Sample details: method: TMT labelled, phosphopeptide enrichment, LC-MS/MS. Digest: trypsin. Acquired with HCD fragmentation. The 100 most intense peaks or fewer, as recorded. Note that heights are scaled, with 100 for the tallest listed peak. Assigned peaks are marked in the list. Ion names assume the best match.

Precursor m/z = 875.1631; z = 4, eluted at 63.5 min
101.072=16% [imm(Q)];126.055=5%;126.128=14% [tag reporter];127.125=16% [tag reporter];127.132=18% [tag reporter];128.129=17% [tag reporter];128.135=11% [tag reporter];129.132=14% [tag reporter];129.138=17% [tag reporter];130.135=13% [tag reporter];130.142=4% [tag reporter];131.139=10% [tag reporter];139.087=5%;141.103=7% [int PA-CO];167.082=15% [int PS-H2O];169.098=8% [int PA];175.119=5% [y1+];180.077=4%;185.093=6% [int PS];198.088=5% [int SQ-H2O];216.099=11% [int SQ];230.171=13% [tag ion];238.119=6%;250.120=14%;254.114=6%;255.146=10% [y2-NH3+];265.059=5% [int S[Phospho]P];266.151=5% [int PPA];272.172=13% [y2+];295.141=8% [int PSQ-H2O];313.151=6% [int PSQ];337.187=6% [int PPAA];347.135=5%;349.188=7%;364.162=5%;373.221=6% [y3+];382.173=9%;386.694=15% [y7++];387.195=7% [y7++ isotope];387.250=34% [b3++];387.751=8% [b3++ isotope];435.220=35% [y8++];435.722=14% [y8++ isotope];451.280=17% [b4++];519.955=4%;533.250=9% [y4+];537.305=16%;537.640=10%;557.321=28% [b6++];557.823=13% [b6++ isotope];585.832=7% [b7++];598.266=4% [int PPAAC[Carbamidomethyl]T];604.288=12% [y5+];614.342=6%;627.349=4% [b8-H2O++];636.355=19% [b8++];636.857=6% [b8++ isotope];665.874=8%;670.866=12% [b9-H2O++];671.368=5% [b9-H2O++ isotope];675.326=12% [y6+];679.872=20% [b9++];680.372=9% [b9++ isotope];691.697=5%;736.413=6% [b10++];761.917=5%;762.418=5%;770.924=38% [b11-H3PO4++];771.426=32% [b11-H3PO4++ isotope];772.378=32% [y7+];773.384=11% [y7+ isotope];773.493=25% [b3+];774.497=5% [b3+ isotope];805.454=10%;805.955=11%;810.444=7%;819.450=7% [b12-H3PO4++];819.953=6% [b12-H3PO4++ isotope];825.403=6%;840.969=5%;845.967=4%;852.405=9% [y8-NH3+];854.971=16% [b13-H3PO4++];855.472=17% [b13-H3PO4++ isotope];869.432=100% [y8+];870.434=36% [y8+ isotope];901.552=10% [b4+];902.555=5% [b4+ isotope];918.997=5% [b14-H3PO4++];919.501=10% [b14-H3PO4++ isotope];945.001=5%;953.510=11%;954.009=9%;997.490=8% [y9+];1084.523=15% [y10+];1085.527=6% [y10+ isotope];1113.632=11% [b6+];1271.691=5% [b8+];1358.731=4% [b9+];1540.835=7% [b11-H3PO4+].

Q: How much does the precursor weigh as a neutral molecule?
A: 3496.623 Da, where the mass equals 4 times (m/z − 1.00728).

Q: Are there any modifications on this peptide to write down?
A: Yes, namely a TMT 6/10/11-plex tag on the N-terminus, a TMT 6/10/11-plex tag on K2, phosphorylation on S11, phosphorylation on S15 and carbamidomethylation on C25.

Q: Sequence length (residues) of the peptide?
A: 28 amino acid residues.

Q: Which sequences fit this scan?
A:
1. [TMT6plex]-AK[TMT6plex]DQPDGTSLS[Phospho]PAQS[Phospho]PSQSQPPAAC[Carbamidomethyl]TPR: good, 90%
2. [TMT6plex]-AK[TMT6plex]DQPDGTSLS[Phospho]PAQSPS[Phospho]QSQPPAAC[Carbamidomethyl]TPR: speculative, 5%
The fragments leave the site open.

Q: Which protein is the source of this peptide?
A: Myosin phosphatase Rho-interacting protein (Mprip, P97434), residues 211 to 238 (other genes whose proteins hold it: 1).

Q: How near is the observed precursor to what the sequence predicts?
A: Computed m/z 875.1598, giving +3.8 ppm error.

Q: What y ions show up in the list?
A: y1, y2, y3, y4, y5, y6, y7, y8, y9 and y10.

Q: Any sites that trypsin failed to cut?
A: Cleavage was missed after K2, for a total of 1.